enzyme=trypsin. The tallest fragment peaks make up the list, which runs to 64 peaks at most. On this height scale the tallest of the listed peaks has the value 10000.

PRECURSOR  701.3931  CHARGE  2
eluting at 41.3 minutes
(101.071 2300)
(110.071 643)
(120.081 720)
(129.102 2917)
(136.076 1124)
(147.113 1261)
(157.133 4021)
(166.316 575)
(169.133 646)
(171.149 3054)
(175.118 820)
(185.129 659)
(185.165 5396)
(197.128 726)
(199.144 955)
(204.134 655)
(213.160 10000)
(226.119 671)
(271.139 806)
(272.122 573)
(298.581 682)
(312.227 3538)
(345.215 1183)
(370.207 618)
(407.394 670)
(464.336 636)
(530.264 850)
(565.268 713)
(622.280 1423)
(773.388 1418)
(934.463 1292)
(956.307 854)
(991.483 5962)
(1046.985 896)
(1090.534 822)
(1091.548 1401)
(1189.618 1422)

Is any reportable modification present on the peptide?
None.

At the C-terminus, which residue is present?
K (lysine).

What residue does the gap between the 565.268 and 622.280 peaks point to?
Between the peaks lies a gap of 57.012, matching glycine (G), for which the residue mass is 57.021.

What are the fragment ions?
- y1, 147.113
- y5, 565.268
- y6, 622.280
- y10, 934.463
- y11, 991.483
- y13, 1189.618
- b2, 213.160
- b3, 312.227
- y1-H2O, 129.102
- a2, 185.165
- int(VV-CO), 171.149
- int(VV), 199.144
- int(VGGG), 271.139

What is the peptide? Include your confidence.
IVVVGGGVVGMESAK (very high)

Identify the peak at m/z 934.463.
m/z 934.463 represents y10, namely the last 10 residues (GGVVGMESAK), charge 1+.

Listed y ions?
y1, y5, y6, y10, y11 and y13.

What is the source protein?
Alanine dehydrogenase 1 (F7209_05935, A0ABD6HVY5, Helicobacter pylori), residues 174 to 188 (not unique: other genes encoding it, 35).

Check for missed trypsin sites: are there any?
Zero missed sites.